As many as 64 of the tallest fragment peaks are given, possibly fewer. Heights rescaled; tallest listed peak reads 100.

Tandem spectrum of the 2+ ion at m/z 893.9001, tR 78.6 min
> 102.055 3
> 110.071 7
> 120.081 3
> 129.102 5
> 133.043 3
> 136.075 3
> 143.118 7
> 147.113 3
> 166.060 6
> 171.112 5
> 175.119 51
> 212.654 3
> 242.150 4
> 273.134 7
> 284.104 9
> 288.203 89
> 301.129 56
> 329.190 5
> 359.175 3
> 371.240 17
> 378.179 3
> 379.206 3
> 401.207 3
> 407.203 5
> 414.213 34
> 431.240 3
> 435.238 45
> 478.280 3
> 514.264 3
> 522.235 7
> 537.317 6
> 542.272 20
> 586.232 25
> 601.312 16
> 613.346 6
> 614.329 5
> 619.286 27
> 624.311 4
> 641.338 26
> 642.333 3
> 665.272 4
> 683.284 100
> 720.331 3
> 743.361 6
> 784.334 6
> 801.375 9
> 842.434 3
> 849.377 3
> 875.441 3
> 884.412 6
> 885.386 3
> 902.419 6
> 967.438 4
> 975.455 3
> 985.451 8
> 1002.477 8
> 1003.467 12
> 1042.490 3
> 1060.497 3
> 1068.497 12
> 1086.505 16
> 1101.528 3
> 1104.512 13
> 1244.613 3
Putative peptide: YHIQVC(cam)TTTPC(triox)M(ox)LR (likely) / YHIQVC(cam)TTTP(ox)C(triox)MLR (unlikely)
These differ only in where the modification sits.
Source protein: NADH dehydrogenase [ubiquinone] flavoprotein 2, mitochondrial (Ndufv2, Q9D6J6)
Residues: 129-142
Annotation (best match): 175.119 y1, 288.203 y2, 435.238 y3, 586.232 y4, 683.284 y5, 784.334 y6, 885.386 y7, 301.129 b2, 414.213 b3, 542.272 b4, 641.338 b5, 801.375 b6, 902.419 b7, 1003.467 b8, 1104.512 b9, 371.240 y3-CH4SO, 522.235 y4-CH4SO, 619.286 y5-CH4SO, 720.331 y6-CH4SO, 624.311 b5-NH3, 884.412 b7-H2O, 985.451 b8-H2O, 1086.505 b9-H2O, 273.134 a2, 613.346 a5, 242.150 internal IQ, 379.206 internal HIQ, 478.280 internal HIQV, 110.071 imm(H), 133.043 imm(C(cam)), 136.075 imm(Y)

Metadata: This sample is of Mus musculus origin. Conditions of this sample: genotype: wild type; material: skeletal muscle; extract: integral membrane fraction (carbonate-extracted); time: adult. The peptides result from digestion with trypsin.